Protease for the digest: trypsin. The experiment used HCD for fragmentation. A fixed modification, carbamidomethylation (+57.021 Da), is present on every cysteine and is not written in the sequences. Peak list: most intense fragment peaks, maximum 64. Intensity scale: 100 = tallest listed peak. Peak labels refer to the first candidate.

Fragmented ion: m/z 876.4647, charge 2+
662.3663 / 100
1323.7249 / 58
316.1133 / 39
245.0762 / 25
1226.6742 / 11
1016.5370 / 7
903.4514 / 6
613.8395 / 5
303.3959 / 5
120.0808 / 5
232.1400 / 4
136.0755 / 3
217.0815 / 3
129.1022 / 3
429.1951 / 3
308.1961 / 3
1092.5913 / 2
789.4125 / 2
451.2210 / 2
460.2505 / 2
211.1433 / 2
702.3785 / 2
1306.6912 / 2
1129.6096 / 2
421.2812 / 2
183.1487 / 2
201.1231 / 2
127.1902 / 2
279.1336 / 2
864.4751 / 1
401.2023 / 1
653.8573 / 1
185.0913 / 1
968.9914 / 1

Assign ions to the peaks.
232.1400 y2 +GR, 460.2505 y4 +VE, 702.3785 y6 +LE, 789.4125 y7 +S, 903.4514 y8 +N, 1016.5370 y9 +L, 1129.6096 y10 +I, 1226.6742 y11 +P, 613.8395 y11++, 1323.7249 y12 +P, 662.3663 y12++, 245.0762 b2 +DE, 316.1133 b3 +A, 429.1951 b4 +L, 1306.6912 y12-NH3, 653.8573 y12-NH3++, 217.0815 a2, 401.2023 a4, 183.1487 int. LP-CO, 201.1231 int. SL, 211.1433 int. LP, 308.1961 int. LPP, 421.2812 int. LPPI

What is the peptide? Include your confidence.
* DEALPPILNSLEVEGR: 0.99

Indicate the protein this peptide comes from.
ATP synthase subunit beta (ATP5B, A0A2B4SJB0), residues 90 to 105.

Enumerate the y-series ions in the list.
y2, y4, y6, y7, y8, y9, y10, y11 and y12.

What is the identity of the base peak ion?
m/z: 662.3663 | Ion: y12++ | Description: the last 12 residues (PPILNSLEVEGR), charge 2+